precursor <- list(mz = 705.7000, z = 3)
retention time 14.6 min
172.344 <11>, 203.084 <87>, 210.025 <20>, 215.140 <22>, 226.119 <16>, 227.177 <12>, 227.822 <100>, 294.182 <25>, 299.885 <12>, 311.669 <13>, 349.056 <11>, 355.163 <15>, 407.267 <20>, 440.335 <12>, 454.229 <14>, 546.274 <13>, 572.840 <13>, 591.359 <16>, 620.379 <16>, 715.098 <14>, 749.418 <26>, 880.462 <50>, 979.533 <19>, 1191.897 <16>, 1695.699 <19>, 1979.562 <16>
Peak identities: {"b(2)": 215.140, "y(2)": 294.182, "int PQE": 355.163, "y(3)": 407.267, "y(5)": 620.379, "y(6)": 749.418, "y(7)": 880.462, "y(8)": 979.533}
Sequences that fit:
* LTIPQEFGSYVMENVLFK (highly likely, 90%)
PTMs: none; Theoretical neutral mass: 2114.0758 Da; Precursor mass error: +1.1 ppm; Intensity explained: 32%; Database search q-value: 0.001; Source protein: 2-methylcitrate dehydratase (prpD, A0A6C7UKW0); Position in protein: 270-287; Residues the ladder does not order: L1-T2, I3-Y10, N14-V15, F17-K18

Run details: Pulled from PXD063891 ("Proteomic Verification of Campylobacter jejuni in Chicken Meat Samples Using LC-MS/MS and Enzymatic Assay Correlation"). The biological material was derived from Campylobacter jejuni. Sample details: material: bacterial colonies isolated from retail chicken meat; medium: selective agar, microaerobic, 37 °C; extract: whole-cell lysate, in-gel trypsin digest. Peptides were generated by digestion with trypsin. The peptides were measured on Orbitrap Exploris 240.